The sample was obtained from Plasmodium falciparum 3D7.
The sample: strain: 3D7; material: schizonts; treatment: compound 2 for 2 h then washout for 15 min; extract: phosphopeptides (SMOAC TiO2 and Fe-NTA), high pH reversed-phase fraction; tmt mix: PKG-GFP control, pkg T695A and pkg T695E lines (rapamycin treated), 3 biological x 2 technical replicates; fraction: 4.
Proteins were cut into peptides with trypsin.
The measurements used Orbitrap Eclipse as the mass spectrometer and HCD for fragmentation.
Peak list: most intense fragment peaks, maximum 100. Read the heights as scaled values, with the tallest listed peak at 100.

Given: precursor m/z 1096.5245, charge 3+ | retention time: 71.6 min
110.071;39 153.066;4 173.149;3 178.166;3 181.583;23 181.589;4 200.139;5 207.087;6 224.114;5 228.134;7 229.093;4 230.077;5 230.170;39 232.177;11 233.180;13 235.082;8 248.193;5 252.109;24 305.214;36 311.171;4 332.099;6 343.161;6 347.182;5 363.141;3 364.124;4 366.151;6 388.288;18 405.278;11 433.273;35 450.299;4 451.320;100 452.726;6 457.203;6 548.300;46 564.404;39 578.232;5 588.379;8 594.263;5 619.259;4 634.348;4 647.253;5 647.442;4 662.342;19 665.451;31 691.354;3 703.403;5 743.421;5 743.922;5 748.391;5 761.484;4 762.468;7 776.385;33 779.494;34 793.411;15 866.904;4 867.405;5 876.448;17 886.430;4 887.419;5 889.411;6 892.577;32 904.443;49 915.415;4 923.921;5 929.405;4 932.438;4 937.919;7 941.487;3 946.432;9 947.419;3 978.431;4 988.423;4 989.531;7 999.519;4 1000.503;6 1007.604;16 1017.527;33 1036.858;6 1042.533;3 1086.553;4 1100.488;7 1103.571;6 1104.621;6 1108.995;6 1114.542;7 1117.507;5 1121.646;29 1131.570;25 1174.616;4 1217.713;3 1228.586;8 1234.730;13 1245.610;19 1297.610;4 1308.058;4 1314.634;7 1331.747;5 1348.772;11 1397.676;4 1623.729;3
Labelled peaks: 110.071 (immonium H) | 200.139 (int LN-CO) | 224.114 (int NH-CO) | 228.134 (int LN) | 229.093 (int NN) | 230.077 (int DN) | 252.109 (int NH) | 305.214 (intact tag) | 343.161 (int IND) | 366.151 (int NHN) | 405.278 (a1) | 433.273 (b1) | 451.320 (y1) | 457.203 (int NIND) | 548.300 (b2) | 564.404 (y2) | 634.348 (a3) | 647.442 (y3-H2O) | 662.342 (b3) | 665.451 (y3) | 743.421 (y10++) | 743.922 (y10++ 13C) | 748.391 (a4) | 761.484 (y4-H2O) | 762.468 (y4-NH3) | 776.385 (b4) | 779.494 (y4) | 876.448 (a5) | 886.430 (b5-H2O) | 887.419 (b5-NH3) | 892.577 (y5) | 904.443 (b5) | 978.431 (b14-H3PO4++) | 989.531 (a6) | 999.519 (b6-H2O) | 1000.503 (b6-NH3) | 1007.604 (y6) | 1017.527 (b6) | 1103.571 (a7) | 1104.621 (y7-NH3) | 1114.542 (b7-NH3) | 1121.646 (y7) | 1131.570 (b7) | 1217.713 (y8-NH3) | 1228.586 (b8-NH3) | 1234.730 (y8) | 1245.610 (b8) | 1314.634 (b9-H3PO4) | 1331.747 (y9-NH3) | 1348.772 (y9)
Proposed sequence: [TMTpro]-QDNNQLNNS[Phospho]M[Oxidation]ENHNINDLNTLK[TMTpro] (prob. 0.99)
Explained intensity: 72%
Backbone bonds with an ion: 18 of 21
Taxon: Plasmodium falciparum
Measured neutral mass: 3286.552 Da
Residues the ladder does not order: S9-N12